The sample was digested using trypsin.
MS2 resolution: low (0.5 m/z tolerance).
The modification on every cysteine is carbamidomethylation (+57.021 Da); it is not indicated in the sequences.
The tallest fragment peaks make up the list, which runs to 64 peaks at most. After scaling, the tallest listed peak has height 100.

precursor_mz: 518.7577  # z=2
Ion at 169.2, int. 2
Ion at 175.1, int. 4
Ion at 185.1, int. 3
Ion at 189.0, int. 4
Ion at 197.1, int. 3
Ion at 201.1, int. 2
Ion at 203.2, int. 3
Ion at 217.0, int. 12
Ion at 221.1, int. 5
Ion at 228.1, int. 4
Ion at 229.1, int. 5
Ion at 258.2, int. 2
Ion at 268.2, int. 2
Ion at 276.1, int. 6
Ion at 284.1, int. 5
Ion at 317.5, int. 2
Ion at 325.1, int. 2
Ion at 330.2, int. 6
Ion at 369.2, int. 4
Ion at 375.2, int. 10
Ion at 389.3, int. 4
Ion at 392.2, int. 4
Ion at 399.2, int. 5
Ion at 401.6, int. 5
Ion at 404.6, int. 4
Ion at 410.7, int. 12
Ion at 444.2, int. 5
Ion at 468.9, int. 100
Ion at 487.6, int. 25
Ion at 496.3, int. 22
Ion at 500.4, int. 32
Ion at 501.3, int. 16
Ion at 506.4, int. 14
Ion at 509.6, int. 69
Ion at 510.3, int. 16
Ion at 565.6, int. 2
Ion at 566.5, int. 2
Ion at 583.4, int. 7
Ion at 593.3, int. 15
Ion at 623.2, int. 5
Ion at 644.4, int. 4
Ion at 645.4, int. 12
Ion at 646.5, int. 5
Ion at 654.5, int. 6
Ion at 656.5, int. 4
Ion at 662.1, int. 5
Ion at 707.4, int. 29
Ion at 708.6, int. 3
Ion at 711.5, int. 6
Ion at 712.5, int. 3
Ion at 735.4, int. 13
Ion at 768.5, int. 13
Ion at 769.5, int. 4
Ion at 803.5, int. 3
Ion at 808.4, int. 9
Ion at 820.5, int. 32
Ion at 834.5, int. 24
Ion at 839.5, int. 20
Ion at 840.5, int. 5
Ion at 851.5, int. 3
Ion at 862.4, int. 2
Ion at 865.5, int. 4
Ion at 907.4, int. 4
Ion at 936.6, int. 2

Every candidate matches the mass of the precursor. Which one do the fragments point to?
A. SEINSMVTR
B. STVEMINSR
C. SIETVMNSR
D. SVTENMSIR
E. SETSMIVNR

A. Matched b and y ions per candidate: 13 for A, 4 for B, 5 for C, 5 for D and 6 for E.

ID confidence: 99%
Annotation: 175.1 -> y1, 276.1 -> y2, 375.2 -> y3, 506.4 -> y4, 593.3 -> y5, 707.4 -> y6, 820.5 -> y7, 410.7 -> y7^2, 217.0 -> b2, 330.2 -> b3, 444.2 -> b4, 862.4 -> b8, 258.2 -> y2-18, 189.0 -> a2, 834.5 -> a8, 509.6 -> prec-18^2